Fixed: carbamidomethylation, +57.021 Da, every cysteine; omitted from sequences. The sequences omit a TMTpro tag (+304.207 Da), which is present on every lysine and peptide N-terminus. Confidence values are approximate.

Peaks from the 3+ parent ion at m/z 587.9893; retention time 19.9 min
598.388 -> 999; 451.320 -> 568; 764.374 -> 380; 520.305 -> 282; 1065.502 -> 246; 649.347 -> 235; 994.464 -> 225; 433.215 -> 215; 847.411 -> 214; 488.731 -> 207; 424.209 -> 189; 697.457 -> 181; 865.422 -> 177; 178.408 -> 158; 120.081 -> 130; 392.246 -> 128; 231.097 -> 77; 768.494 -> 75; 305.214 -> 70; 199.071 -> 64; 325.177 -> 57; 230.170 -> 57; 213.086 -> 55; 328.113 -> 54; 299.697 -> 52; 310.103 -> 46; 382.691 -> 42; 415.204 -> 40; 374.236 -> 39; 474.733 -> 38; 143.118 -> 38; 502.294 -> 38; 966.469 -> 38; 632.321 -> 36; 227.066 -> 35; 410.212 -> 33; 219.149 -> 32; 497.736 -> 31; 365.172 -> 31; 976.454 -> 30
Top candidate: SQEDTEAVFK (prob. 0.99)
Intensity explained: 75% | Bond coverage: 9 of 9 | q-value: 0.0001 | Taxon: Homo sapiens | Order not fixed by the main ion series: none
Annotation:
598.388 -> 999 (y2); 451.320 -> 568 (y1); 764.374 -> 380 (b4); 520.305 -> 282 (b2); 1065.502 -> 246 (b7); 649.347 -> 235 (b3); 994.464 -> 225 (b6); 433.215 -> 215 (?); 847.411 -> 214 (b5-18); 488.731 -> 207 (?); 424.209 -> 189 (?); 697.457 -> 181 (y3); 865.422 -> 177 (b5); 178.408 -> 158 (?); 120.081 -> 130 (imm(F)); 392.246 -> 128 (b1); 231.097 -> 77 (TE internal); 768.494 -> 75 (y4); 305.214 -> 70 (tag ion); 199.071 -> 64 (?); 325.177 -> 57 (?); 230.170 -> 57 (?); 213.086 -> 55 (TE-18 internal); 328.113 -> 54 (?); 299.697 -> 52 (y2^2+); 310.103 -> 46 (?); 382.691 -> 42 (?); 415.204 -> 40 (?); 374.236 -> 39 (?); 474.733 -> 38 (?); 143.118 -> 38 (?); 502.294 -> 38 (b2-18); 966.469 -> 38 (a6); 632.321 -> 36 (b3-17); 227.066 -> 35 (?); 410.212 -> 33 (?); 219.149 -> 32 (?); 497.736 -> 31 (?); 365.172 -> 31 (?); 976.454 -> 30 (b6-18)

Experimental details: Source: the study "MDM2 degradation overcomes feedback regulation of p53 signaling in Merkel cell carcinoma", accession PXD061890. Sample origin: Homo sapiens. Protein digestion was performed with trypsin. The instrument was Orbitrap Fusion Lumos, and the fragmentation method was HCD.